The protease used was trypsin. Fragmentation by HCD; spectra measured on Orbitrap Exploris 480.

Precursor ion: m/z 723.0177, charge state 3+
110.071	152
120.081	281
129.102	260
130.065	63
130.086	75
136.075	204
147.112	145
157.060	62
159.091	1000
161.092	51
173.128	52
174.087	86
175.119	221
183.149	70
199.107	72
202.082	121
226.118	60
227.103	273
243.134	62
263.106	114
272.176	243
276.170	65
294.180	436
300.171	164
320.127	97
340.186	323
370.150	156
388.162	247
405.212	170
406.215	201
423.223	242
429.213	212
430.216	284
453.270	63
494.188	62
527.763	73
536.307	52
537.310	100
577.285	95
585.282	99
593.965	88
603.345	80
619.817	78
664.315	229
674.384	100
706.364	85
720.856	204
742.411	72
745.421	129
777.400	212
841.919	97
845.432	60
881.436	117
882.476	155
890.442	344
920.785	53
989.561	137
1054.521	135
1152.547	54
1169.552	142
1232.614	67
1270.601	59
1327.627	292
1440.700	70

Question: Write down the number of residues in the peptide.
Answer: The peptide is 20 residues long.

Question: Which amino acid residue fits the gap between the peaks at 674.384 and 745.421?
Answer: Peak-to-peak difference 71.037; matches alanine (A), residue mass 71.037.

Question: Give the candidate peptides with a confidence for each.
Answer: NSWPELLGTN[Deamidated]GDHAASVIER
Certainty: confident
Also possible: none

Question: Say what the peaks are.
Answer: imm. W (159.091); y17(2+) (890.442); int(PEL) (340.186); y13 (1327.627); int(PE) (227.103); b3 (388.162); y13(2+) (664.315); y1 (175.119); y15(2+) (777.400); y14(2+) (720.856); b3-H2O (370.150); y8 (882.476); imm. H (110.071); y11 (1169.552); y10 (1054.521); y7 (745.421); b2 (202.082); y17-H2O(2+) (881.436); y6 (674.384); y11(2+) (585.282); y16(2+) (841.919); y17(3+) (593.965); a2 (174.087); y5 (603.345); y10(2+) (527.763); int(PE-CO) (199.107); y14 (1440.700); int(PELL) (453.270); int(EL) (243.134); y12 (1270.601)